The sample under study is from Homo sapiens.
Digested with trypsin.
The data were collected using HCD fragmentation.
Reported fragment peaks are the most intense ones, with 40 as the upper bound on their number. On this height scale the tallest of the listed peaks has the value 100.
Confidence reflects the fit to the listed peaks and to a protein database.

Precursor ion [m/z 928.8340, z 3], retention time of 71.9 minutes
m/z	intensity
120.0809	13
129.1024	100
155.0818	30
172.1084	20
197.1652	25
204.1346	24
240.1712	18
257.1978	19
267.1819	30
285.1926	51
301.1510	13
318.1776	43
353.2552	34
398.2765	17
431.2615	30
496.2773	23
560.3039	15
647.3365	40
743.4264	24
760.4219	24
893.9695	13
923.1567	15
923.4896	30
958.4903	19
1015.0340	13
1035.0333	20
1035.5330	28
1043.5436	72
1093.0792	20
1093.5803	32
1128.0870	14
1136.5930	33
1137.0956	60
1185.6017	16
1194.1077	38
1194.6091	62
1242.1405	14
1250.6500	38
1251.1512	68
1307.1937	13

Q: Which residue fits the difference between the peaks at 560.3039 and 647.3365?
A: The difference is 87.0326, which corresponds to serine (S), residue mass 87.0320.

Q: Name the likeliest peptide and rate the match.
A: [Carbamyl]-KILDSVGIEADDDRLNKVISELNGK
Certainty: 0.99

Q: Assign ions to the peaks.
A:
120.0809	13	none
129.1024	100	y1-H2O
155.0818	30	none
172.1084	20	b1
197.1652	25	none
204.1346	24	y2
240.1712	18	none
257.1978	19	a2
267.1819	30	b2-H2O
285.1926	51	b2
301.1510	13	y3-NH3
318.1776	43	y3
353.2552	34	none
398.2765	17	b3
431.2615	30	y4
496.2773	23	b4-NH3
560.3039	15	y5
647.3365	40	y6
743.4264	24	y13 2+
760.4219	24	y7
893.9695	13	y16 2+
923.1567	15	parent-NH3 3+
923.4896	30	parent-NH3 3+ M+1
958.4903	19	y17 2+
1015.0340	13	y18 2+
1035.0333	20	y19-NH3 2+
1035.5330	28	y19-NH3 2+ M+1
1043.5436	72	y19 2+
1093.0792	20	y20 2+
1093.5803	32	y20 2+ M+1
1128.0870	14	y21-NH3 2+
1136.5930	33	y21 2+
1137.0956	60	y21 2+ M+1
1185.6017	16	y22-NH3 2+
1194.1077	38	y22 2+
1194.6091	62	y22 2+ M+1
1242.1405	14	y23-NH3 2+
1250.6500	38	y23 2+
1251.1512	68	y23 2+ M+1
1307.1937	13	y24 2+

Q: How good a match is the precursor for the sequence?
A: The calculated m/z equals 928.8294; accordingly, the error equals +4.9 ppm.

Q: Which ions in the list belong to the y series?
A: y2, y3, y4, y5, y6, y7, y13, y16, y17, y18, y19, y20, y21, y22, y23 and y24.